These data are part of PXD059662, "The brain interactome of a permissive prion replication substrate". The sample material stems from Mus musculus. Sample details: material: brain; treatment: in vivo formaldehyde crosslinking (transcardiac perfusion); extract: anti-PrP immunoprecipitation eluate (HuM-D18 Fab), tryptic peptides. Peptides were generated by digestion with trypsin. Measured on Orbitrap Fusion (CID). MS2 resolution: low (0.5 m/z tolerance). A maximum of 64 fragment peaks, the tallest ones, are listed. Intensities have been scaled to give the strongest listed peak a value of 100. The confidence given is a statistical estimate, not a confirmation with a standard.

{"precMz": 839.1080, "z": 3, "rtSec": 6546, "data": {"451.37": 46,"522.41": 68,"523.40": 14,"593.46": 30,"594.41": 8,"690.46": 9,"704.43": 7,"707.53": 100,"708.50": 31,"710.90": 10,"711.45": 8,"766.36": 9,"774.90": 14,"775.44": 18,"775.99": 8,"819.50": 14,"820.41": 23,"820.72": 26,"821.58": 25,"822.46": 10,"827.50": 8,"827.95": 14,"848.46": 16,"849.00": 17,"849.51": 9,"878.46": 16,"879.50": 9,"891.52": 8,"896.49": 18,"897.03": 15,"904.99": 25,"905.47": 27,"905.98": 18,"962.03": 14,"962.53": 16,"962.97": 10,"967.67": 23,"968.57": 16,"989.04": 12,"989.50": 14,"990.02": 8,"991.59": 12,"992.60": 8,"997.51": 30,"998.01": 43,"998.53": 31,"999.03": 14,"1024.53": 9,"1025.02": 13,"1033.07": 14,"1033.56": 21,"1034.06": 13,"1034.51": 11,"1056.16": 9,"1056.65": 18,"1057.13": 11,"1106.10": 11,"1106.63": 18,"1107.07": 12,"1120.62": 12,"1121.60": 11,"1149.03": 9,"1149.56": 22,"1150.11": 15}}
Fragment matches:
707.53,y4
522.41,y2
451.37,y1
708.50,y4 iso1
593.46,y3
997.51,b18++
820.72,y5
904.99,b16++
967.67,y6
848.46,b15++
968.57,y6 iso1
878.46,b8
819.50,y12++
1033.07,b19++
774.90,b14++
962.03,b17++
523.40,y2 iso1
991.59,b9
1120.62,b10
710.90,b13++
879.50,b8 iso1
690.46,y4-NH3
992.60,b9 iso1
594.41,y3 iso1
Candidates, best first:
1. LGEHNIDVLEGNEQFINAAK[iTRAQ8plex]: 0.99
Mods: an iTRAQ 8-plex tag on K20; Formula: C103[13C]7H175N30[15N]O36; Theoretical neutral mass: 2514.3021 Da; Share of listed intensity explained: 49%; Cleavages seen: 10 of 19; From protein: Trypsin (P00761); Residues: 58-77; Precursor neutral mass: 2514.302 Da; Residues whose order the peaks leave open: L1-V8, G11-E13